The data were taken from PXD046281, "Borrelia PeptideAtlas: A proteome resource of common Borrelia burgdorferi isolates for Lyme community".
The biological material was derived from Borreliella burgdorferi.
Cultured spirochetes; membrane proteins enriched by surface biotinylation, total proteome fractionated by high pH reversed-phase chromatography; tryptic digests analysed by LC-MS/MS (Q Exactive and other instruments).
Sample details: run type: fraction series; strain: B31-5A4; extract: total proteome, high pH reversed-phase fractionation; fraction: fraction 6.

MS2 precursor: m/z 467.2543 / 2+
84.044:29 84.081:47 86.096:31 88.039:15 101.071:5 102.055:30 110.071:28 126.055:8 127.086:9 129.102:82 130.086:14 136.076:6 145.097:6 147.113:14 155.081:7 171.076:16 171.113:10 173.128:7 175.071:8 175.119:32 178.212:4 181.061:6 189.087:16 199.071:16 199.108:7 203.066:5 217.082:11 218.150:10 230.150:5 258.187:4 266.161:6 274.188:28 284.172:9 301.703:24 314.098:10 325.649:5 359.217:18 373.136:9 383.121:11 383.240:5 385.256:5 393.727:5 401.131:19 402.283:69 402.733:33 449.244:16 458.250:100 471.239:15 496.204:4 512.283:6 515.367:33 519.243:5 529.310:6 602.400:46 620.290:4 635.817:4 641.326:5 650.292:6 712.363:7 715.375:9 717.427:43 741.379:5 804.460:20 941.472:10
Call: [+42.0106]-SSDSRVLK (99%)
PTMs: acetylation on the N-terminus
Error: +1.4 ppm
Cleavages seen: 5 of 7
Residues whose order the peaks leave open: R5-L7
Peak labels: 84.081 = immonium K-NH3; 86.096 = immonium L/I; 88.039 = immonium D; 102.055 = a1; 129.102 = y1-H2O; 130.086 = y1-NH3; 147.113 = y1; 175.071 = int(SD-CO); 189.087 = a2; 199.071 = b2-H2O; 203.066 = int(SD); 217.082 = b2; 258.187 = y4^2+; 301.703 = y5^2+; 314.098 = b3-H2O; 359.217 = y6^2+; 393.727 = y7-H2O^2+; 401.131 = b4-H2O; 402.733 = y7^2+; 458.250 = parent-H2O^2+; 515.367 = y4; 602.400 = y5; 717.427 = y6; 804.460 = y7